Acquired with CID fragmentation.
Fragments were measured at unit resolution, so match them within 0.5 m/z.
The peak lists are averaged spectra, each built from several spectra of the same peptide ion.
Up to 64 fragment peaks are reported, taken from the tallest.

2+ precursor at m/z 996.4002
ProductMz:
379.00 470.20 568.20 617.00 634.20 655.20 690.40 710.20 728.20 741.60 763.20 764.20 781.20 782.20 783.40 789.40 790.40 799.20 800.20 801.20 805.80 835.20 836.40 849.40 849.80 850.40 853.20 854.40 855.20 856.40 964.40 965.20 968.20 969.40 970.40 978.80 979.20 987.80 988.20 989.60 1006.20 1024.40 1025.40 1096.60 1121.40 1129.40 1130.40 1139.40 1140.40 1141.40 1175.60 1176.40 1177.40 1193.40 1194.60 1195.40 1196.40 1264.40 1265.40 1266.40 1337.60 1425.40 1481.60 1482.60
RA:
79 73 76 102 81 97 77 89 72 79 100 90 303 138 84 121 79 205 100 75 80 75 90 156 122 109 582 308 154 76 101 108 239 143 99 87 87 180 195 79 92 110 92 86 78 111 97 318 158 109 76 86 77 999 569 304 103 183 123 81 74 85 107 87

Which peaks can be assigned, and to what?
1193.40 (y11) | 853.20 (y7) | 1194.60 (y11 iso1) | 1139.40 (b11) | 781.20 (b7-H2O) | 968.20 (y8) | 799.20 (b7) | 1264.40 (y12) | 1140.40 (b11 iso1) | 849.40 (y16^2) | 782.20 (b7-H2O iso1) | 1265.40 (y12 iso1) | 1024.40 (b10) | 1481.60 (y14) | 800.20 (b7 iso1) | 655.20 (y5) | 710.20 (b6-H2O) | 1482.60 (y14 iso1) | 1176.40 (y11-NH3) | 805.80 (y15^2) | 1121.40 (b11-H2O) | 1177.40 (y11-NH3 iso1) | 835.20 (y7-H2O) | 1337.60 (b13) | 728.20 (b6)

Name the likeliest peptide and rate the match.
1. FFSEGC[+57.0215]APGADPTSNM[+15.9949]C[+57.0215]K: 0.99

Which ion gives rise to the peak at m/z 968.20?
m/z 968.20 = y8; the last 8 residues (DPTSNMCK), charge 1+.

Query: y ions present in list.
y5, y7, y8, y11, y12, y14, y15 and y16.

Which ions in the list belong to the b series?
b6, b7, b10, b11 and b13.